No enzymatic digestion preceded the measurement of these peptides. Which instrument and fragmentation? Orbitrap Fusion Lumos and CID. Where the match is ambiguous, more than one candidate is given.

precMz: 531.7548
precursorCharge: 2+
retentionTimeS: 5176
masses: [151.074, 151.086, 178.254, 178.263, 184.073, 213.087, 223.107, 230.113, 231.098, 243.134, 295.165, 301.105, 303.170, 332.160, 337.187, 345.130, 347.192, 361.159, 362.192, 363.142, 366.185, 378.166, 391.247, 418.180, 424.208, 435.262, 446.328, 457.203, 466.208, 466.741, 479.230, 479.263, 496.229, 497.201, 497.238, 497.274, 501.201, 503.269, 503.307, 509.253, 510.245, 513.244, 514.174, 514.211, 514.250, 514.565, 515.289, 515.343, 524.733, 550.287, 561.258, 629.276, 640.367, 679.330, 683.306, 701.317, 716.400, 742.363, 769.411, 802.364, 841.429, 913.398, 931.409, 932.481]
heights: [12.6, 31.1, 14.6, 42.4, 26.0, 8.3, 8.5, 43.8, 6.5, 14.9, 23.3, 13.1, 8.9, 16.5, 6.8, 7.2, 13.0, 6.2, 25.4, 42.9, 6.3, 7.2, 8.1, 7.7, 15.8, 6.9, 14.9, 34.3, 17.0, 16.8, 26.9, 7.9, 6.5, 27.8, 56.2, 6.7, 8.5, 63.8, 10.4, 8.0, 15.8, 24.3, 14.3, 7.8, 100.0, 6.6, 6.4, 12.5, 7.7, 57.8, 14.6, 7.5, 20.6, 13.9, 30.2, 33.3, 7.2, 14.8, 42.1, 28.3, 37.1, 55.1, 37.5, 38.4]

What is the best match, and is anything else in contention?
(pyro)-QEIM(ox)SITEL
Match confidence: 99%

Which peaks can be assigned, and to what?
- a2, 213.09
- y2-H2O, 243.13
- y3, 362.19
- b4, 501.20
- b6-H2O, 683.31
- b6, 701.32
- b7, 802.36
- b8-H2O, 913.40
- b8, 931.41

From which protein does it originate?
Transcription factor NF-E2 45 kDa subunit (NFE2, Q16621), residues 29 to 37.